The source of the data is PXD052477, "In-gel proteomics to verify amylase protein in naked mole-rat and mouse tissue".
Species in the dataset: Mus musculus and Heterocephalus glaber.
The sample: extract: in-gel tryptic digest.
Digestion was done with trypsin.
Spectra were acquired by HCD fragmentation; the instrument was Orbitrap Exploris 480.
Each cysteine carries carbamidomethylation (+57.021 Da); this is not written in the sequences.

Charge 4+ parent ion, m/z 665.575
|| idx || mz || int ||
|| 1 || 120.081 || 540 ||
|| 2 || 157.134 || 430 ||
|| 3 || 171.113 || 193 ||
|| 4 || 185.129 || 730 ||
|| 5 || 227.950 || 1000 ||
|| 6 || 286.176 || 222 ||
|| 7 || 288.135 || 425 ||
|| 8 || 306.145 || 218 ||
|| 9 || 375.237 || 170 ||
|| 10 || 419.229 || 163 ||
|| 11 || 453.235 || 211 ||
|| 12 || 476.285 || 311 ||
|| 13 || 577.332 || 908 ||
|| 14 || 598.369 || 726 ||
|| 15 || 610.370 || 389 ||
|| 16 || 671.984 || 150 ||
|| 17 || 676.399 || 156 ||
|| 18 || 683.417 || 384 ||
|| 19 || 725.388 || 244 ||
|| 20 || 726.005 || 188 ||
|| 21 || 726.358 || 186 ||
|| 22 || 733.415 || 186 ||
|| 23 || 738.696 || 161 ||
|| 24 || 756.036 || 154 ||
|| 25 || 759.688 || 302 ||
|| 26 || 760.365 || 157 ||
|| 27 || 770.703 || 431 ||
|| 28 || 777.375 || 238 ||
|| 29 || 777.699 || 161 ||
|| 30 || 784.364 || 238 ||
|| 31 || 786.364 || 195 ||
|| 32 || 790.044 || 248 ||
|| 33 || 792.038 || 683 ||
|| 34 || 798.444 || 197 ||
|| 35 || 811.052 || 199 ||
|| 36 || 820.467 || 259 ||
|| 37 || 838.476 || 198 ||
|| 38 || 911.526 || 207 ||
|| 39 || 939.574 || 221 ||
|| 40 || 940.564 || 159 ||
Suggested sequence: LATPTYGDLNHLVSATM(ox)SGVTTSLR and a calcium ion in place of two protons (+37.947 Da), position not fixed by the fragments (possible)
Explained peaks: 157.134 [a2], 185.129 [b2], 286.176 [b3], 375.237 [y3], 476.285 [y4], 577.332 [y5], 676.399 [y6], 726.005 [y20(3+)], 733.415 [y7], 759.688 [y21(3+)], 792.038 [y22(3+)]